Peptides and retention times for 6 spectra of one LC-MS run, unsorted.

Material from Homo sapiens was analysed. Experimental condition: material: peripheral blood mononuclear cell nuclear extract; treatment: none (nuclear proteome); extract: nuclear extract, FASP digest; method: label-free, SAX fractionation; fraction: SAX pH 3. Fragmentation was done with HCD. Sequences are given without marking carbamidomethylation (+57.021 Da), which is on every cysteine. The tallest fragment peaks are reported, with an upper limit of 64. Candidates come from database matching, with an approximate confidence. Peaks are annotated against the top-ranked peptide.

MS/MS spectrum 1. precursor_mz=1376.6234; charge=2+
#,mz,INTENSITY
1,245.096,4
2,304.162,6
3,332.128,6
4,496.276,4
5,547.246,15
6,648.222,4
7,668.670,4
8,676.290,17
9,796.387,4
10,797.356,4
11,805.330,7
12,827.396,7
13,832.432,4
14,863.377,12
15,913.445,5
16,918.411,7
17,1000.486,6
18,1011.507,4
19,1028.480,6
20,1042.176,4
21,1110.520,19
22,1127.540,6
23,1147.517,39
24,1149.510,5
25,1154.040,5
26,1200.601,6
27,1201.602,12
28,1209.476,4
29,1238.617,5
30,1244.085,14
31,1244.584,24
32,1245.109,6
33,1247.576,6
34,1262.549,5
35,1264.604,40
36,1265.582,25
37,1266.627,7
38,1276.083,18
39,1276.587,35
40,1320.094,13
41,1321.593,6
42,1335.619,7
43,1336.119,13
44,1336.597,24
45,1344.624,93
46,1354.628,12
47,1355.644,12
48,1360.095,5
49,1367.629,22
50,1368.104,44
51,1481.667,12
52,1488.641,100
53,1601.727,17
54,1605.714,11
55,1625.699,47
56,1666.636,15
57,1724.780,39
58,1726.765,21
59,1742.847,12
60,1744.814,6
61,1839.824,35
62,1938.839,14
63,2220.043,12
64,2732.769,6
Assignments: 304.162 -> y2; 547.246 -> y4; 676.290 -> y5; 805.330 -> y6; 918.411 -> y7; 1147.517 -> y9; 1262.549 -> y10; 1488.641 -> y12; 1625.699 -> y13; 1724.780 -> y14; 1839.824 -> y15; 1938.839 -> y16; 2220.043 -> y19; 1110.520 -> y19^2; 1154.040 -> y20^2; 1276.083 -> y22^2; 913.445 -> b9; 1028.480 -> b10; 1127.540 -> b11; 1264.604 -> b12; 1605.714 -> b15; 1244.085 -> y22-CH4SO^2; 797.356 -> b8-NH3; 1200.601 -> b12-CH4SO; 1247.576 -> b12-NH3; 1344.624 -> b13-NH3; 1367.629 -> precursor-H2O^2; 1368.104 -> precursor-NH3^2; 245.096 -> int. PM(ox); 332.128 -> int. SPM(ox); 496.276 -> int. PALVD; 1244.584 -> y22-CH4SO^2 13C; 1276.587 -> y22^2 13C
Sequence: NSPM(ox)SPALVDVHPEDTQLEENEER (99%)
RT: 84.8 min

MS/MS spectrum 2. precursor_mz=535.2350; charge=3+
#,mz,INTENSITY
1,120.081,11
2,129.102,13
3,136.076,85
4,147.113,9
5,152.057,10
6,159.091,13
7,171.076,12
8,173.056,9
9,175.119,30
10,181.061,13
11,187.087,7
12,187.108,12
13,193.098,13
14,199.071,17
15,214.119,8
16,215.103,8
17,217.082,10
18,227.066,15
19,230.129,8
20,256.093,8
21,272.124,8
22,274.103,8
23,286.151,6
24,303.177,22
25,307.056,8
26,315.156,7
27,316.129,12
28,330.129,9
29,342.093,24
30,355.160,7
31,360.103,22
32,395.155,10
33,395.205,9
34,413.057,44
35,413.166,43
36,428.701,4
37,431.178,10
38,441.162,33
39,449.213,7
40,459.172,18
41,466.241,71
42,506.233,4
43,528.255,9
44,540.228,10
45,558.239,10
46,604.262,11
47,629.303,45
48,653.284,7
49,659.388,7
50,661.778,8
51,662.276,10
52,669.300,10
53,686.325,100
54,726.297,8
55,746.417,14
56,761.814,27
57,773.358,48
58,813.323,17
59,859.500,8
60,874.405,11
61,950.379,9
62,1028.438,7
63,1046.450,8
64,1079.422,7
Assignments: 175.119 -> y1; 303.177 -> y2; 466.241 -> y3; 629.303 -> y4; 315.156 -> y4^2; 686.325 -> y5; 773.358 -> y6; 874.405 -> y7; 1046.450 -> y9; 360.103 -> b3; 459.172 -> b4; 558.239 -> b5; 286.151 -> y2-NH3; 449.213 -> y3-NH3; 669.300 -> y5-NH3; 428.701 -> y7-H2O^2; 1028.438 -> y9-H2O; 227.066 -> b2-H2O; 342.093 -> b3-H2O; 441.162 -> b4-H2O; 540.228 -> b5-H2O; 813.323 -> b8-H2O; 217.082 -> a2; 431.178 -> a4; 173.056 -> int. GD; 187.108 -> int. DV-CO; 215.103 -> int. DV; 256.093 -> int. GDT-H2O; 272.124 -> int. VGD; 274.103 -> int. GDT; 330.129 -> int. DDV; 136.076 -> imm(Y)
Sequence: EDDVVGDTSGYYQR (99%)
RT: 48.7 min

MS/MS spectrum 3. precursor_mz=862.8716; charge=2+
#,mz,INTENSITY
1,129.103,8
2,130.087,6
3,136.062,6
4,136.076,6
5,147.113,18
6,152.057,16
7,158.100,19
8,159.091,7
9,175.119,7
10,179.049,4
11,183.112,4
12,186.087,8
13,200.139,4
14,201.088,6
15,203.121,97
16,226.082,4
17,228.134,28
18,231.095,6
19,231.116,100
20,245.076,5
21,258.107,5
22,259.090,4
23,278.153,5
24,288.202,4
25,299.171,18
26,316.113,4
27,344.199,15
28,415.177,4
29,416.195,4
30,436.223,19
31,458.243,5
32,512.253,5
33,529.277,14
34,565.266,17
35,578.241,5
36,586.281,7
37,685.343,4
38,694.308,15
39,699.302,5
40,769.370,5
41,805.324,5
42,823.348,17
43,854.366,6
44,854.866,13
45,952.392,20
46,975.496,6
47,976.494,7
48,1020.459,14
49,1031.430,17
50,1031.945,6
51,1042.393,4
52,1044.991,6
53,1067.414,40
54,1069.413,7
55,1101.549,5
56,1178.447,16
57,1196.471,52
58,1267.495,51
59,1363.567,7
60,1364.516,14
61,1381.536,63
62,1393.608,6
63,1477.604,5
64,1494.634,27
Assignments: 147.113 -> y1; 278.153 -> y2; 436.223 -> y4; 565.266 -> y5; 694.308 -> y6; 823.348 -> y7; 952.392 -> y8; 1067.414 -> y9; 1196.471 -> y10; 1267.495 -> y11; 1381.536 -> y12; 1494.634 -> y13; 231.116 -> b2; 344.199 -> b3; 458.243 -> b4; 529.277 -> b5; 1031.430 -> b9; 129.103 -> y1-H2O; 130.087 -> y1-NH3; 1178.447 -> y10-H2O; 1364.516 -> y12-NH3; 1477.604 -> y13-NH3; 512.253 -> b5-NH3; 203.121 -> a2; 854.366 -> precursor-NH3^2; 186.087 -> int. NA; 200.139 -> int. IN-CO; 201.088 -> int. AE; 228.134 -> int. IN; 245.076 -> int. ED; 259.090 -> int. EE; 299.171 -> int. INA; 316.113 -> int. AED
Sequence: MVINAEDEEEEGTMK (99%)
RT: 52.3 min

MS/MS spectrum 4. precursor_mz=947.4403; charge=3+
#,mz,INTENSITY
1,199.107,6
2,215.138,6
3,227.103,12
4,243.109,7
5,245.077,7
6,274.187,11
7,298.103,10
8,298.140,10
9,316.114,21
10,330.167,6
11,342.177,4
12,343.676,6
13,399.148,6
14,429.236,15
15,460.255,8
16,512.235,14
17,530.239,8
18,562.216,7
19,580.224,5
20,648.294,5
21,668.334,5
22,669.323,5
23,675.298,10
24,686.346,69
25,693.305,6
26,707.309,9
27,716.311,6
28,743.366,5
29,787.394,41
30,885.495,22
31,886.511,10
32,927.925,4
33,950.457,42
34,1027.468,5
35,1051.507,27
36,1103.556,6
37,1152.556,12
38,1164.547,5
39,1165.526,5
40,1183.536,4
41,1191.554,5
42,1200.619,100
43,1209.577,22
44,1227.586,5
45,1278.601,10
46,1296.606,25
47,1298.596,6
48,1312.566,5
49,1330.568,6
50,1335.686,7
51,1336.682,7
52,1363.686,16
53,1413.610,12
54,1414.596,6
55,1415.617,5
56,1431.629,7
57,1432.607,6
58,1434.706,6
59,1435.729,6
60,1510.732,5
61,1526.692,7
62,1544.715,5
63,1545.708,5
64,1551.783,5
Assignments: 274.187 -> y2; 460.255 -> y4; 686.346 -> y6; 343.676 -> y6^2; 787.394 -> y7; 950.457 -> y8; 1051.507 -> y9; 1152.556 -> y10; 1209.577 -> y11; 1296.606 -> y12; 1510.732 -> y14; 1227.586 -> y22^2; 316.114 -> b3; 1330.568 -> b12; 1431.629 -> b13; 716.311 -> b13^2; 1544.715 -> b14; 1027.468 -> b19^2; 668.334 -> y6-H2O; 669.323 -> y6-NH3; 1191.554 -> y11-H2O; 1278.601 -> y12-H2O; 298.103 -> b3-H2O; 1312.566 -> b12-H2O; 1413.610 -> b13-H2O; 707.309 -> b13-H2O^2; 1526.692 -> b14-H2O; 199.107 -> int. TP; 215.138 -> int. TI; 227.103 -> int. PE; 512.235 -> int. PEGEV; 1545.708 -> b14 13C
Sequence: EADAGSCLLHEFTISGTTYTPEGEVR (99%)
RT: 171.3 min

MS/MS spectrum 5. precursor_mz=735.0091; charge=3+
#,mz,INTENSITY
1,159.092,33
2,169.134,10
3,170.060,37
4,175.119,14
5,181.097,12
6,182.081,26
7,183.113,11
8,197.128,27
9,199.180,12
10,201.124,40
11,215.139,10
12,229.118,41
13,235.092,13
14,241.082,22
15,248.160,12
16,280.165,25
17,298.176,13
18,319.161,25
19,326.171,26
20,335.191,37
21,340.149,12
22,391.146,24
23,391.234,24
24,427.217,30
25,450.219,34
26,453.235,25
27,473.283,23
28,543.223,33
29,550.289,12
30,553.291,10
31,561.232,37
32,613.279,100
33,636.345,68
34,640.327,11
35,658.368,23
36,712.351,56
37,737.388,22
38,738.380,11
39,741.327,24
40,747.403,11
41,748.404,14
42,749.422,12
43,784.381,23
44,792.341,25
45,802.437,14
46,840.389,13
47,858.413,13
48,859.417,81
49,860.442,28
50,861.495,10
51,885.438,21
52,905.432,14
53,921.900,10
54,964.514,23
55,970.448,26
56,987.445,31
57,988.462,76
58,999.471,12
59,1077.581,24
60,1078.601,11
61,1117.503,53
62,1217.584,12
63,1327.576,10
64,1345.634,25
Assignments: 248.160 -> y2; 335.191 -> y3; 450.219 -> y4; 613.279 -> y5; 712.351 -> y6; 859.417 -> y7; 988.462 -> y8; 1117.503 -> y9; 561.232 -> b5; 987.445 -> b9; 159.092 -> y3-H2O^2; 970.448 -> y8-H2O; 543.223 -> b5-H2O; 741.327 -> b7-H2O; 840.389 -> b8-H2O; 1327.576 -> b12-NH3; 183.113 -> int. TV-H2O; 201.124 -> int. TV; 229.118 -> int. VE; 280.165 -> int. PTV-H2O; 298.176 -> int. PTV; 427.217 -> int. EPTV
Sequence: MAQTEPTVEVEEFVYDSTK (99%)
RT: 195.9 min

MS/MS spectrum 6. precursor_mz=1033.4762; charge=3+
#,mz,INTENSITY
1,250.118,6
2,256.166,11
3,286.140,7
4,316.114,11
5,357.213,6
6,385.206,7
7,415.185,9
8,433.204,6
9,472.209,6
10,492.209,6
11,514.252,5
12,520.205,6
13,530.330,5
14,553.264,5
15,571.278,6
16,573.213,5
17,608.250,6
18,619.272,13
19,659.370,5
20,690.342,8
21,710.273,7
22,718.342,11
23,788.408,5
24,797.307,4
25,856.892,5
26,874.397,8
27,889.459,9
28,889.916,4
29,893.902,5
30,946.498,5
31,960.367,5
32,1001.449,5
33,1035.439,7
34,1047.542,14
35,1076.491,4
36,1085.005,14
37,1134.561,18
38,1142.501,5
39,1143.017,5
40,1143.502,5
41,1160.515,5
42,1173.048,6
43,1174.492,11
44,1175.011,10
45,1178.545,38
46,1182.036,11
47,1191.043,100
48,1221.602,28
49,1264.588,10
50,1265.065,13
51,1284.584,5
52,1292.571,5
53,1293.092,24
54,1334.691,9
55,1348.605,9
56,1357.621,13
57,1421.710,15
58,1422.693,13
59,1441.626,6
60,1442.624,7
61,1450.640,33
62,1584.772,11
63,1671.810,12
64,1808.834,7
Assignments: 530.330 -> y4; 659.370 -> y5; 788.408 -> y6; 889.459 -> y7; 1047.542 -> y9; 1134.561 -> y10; 1221.602 -> y11; 1334.691 -> y12; 1421.710 -> y13; 1584.772 -> y14; 1671.810 -> y15; 1808.834 -> y16; 1085.005 -> y20^2; 1142.501 -> y21^2; 1191.043 -> y22^2; 1264.588 -> y23^2; 1293.092 -> y24^2; 1357.621 -> y25^2; 1450.640 -> y27^2; 256.166 -> b3; 385.206 -> b4; 514.252 -> b5; 571.278 -> b6; 718.342 -> b7; 1076.491 -> y20-NH3^2; 1182.036 -> y22-H2O^2; 1284.584 -> y24-NH3^2; 1348.605 -> y25-H2O^2; 1441.626 -> y27-H2O^2; 553.264 -> b6-H2O; 357.213 -> a4; 690.342 -> a7; 286.140 -> int. VGE; 316.114 -> int. GEE; 415.185 -> int. VGEE; 573.213 -> int. PDTGSD
Sequence: VVGEEGFPDTGSDHSYSLSSGTTEEELLR (99%)
RT: 140.1 min